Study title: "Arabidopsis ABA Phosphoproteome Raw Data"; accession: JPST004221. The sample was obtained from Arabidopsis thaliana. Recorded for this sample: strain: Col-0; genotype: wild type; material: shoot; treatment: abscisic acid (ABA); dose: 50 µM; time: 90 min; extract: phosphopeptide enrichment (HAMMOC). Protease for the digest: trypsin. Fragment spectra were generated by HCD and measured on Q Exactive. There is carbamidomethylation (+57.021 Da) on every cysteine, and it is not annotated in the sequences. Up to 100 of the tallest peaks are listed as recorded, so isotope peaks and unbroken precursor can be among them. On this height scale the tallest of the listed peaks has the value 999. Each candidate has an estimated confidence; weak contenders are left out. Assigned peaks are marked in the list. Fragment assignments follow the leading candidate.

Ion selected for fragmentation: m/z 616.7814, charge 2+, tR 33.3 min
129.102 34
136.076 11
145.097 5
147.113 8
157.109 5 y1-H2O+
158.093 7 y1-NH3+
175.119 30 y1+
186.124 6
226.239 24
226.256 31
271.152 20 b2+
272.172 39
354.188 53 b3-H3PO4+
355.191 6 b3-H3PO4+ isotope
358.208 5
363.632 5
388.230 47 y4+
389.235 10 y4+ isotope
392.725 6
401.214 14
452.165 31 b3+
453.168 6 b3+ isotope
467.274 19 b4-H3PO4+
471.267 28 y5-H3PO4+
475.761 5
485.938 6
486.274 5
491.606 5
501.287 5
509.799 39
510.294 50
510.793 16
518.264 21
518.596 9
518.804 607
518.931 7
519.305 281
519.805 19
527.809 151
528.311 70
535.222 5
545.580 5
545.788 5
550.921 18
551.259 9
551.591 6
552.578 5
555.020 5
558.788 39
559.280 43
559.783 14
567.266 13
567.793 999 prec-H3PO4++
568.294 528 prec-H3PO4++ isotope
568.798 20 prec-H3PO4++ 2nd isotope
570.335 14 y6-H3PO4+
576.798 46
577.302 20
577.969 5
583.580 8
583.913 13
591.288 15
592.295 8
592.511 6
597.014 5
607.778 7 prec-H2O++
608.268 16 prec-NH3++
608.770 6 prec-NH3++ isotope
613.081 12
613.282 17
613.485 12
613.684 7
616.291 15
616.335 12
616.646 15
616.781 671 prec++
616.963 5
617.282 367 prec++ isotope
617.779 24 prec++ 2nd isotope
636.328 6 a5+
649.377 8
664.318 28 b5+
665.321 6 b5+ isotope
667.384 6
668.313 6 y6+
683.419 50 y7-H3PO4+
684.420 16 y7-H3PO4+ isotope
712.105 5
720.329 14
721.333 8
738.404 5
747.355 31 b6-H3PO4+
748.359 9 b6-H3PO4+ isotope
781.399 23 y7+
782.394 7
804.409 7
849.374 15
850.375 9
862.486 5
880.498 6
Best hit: RNT[Phospho]LVT[Phospho]GGVR 0.99
Elemental formula: C44H83N17O20P2; Precursor mass error: +0.6 ppm; Bond coverage: 6 of 9; Observed mass: 1231.548 Da; Residues whose order the peaks leave open: R1-N2, G7-V9